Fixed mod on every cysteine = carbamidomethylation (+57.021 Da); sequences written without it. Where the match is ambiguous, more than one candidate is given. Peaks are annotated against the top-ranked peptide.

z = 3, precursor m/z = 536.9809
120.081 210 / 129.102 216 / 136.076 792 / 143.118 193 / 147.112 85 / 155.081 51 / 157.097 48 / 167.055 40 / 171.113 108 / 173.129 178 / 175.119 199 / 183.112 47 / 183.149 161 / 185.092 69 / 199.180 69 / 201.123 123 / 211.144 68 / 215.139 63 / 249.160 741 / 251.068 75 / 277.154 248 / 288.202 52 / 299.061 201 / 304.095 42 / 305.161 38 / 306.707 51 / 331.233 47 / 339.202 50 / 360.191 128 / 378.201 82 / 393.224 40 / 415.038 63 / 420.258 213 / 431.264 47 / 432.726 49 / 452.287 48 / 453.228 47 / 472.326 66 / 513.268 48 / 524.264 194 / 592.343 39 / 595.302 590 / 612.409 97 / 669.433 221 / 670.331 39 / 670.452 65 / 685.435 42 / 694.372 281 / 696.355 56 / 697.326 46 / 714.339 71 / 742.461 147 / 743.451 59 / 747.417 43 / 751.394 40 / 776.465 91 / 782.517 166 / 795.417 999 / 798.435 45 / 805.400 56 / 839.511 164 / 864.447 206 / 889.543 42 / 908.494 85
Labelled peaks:
| m/z | ion |
|---|---|
| 129.102 | y1-H2O |
| 143.118 | a2 |
| 147.112 | y1 |
| 171.113 | b2 |
| 201.123 | y2-NH3 |
| 306.707 | y6++ |
| 331.233 | y3 |
| 513.268 | b5 |
| 612.409 | y6 |
| 669.433 | y7 |
| 697.326 | b7-NH3 |
| 714.339 | b7 |
| 782.517 | y8 |
Putative peptide: AVENVNSIIGPALIAK, probability 0.90
Modifications: none
Elemental formula: C72H125N19O22
Explained intensity: 16%
Cleavages seen: 8 of 15
Protein match: Enolase (PMEA_00028253, A0AAU9XQJ5)
Measured neutral mass: 1607.921 Da
Residues whose order the peaks leave open: A1-V2, E3-V5, N6-S7, P11-L13, I14-A15
Probable co-eluting peptide: YLTVAAMFR (2+), giving y1 175.119, b2 277.154, b3 378.201, y3 453.228, y4 524.264, y5 595.302, y6 694.372, y7 795.417

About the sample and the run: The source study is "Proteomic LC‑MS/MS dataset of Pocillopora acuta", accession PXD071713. This one is from Pocillopora acuta. Digestion: trypsin. Instrument = Q Exactive HF; fragmentation = HCD.